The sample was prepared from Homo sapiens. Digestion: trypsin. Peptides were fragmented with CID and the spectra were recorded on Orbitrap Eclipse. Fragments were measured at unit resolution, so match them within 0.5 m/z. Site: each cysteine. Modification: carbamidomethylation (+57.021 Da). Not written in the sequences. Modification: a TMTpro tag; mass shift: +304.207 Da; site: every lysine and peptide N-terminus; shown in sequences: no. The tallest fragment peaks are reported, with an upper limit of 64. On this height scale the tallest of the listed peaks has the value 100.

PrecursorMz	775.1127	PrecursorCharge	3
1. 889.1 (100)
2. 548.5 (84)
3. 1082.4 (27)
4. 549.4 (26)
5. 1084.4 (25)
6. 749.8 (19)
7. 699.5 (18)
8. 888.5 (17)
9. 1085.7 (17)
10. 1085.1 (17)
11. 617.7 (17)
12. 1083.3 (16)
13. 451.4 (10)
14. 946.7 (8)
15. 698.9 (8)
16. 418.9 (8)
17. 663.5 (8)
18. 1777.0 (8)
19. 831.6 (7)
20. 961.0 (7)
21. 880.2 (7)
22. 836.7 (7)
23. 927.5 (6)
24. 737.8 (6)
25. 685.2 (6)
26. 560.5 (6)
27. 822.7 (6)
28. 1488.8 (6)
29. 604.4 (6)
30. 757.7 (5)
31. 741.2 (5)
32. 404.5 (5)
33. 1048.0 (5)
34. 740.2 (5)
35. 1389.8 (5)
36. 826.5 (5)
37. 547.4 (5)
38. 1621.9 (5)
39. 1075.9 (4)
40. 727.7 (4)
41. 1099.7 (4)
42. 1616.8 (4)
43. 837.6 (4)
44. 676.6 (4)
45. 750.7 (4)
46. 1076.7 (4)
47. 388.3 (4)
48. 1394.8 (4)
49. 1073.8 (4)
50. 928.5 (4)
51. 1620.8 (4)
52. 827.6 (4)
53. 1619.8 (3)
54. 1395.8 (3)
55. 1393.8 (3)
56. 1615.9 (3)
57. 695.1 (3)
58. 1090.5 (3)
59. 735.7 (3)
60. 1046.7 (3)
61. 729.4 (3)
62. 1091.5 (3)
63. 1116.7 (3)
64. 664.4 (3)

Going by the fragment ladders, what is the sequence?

The uncharged mass of the precursor at m/z 775.1127 (3+) is 2322.316 Da.

The y series is read from the C-terminus and starts from water plus a proton (19.018):
y1 451.4: +432.4 = K(+304.21)
y2 548.5: +97.1 = P
y3 663.5: +115.0 = D
y4 826.5: +163.0 = Y
y5 927.5: +101.0 = T
y6 1090.5: +163.0 = Y
The gap from the last y ion to the whole peptide (MH+) is 1232.8, which corresponds to an open gap

b series | from N-terminus | start H+ (1.007):
b1 404.5: +403.5 = V with the terminal +304.21
b2 836.7: +432.2 = K(+304.21)

From b 836.7, y 1090.5 and the neutral mass: 397.1 = an open gap

Putting the steps together: VK(397.1 Da)YTYDPK. This is not a full sequence.

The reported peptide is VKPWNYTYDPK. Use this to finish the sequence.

Gap 397.1 -> PWN (397.175)
Peptide mass: 2322.319 Da (calculated).

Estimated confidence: 99%
Annotated peaks: 451.4 [y(1)] | 548.5 [y(2)] | 663.5 [y(3)] | 826.5 [y(4)] | 927.5 [y(5)] | 1090.5 [y(6)] | 404.5 [b(1)] | 836.7 [b(2)] | 418.9 [b(2)²⁺] | 560.5 [b(4)²⁺] | 617.7 [b(5)²⁺] | 698.9 [b(6)²⁺] | 749.8 [b(7)²⁺] | 888.5 [b(9)²⁺] | 549.4 [y(2) M+1] | 664.4 [y(3) M+1] | 837.6 [b(2) M+1] | 928.5 [y(5) M+1]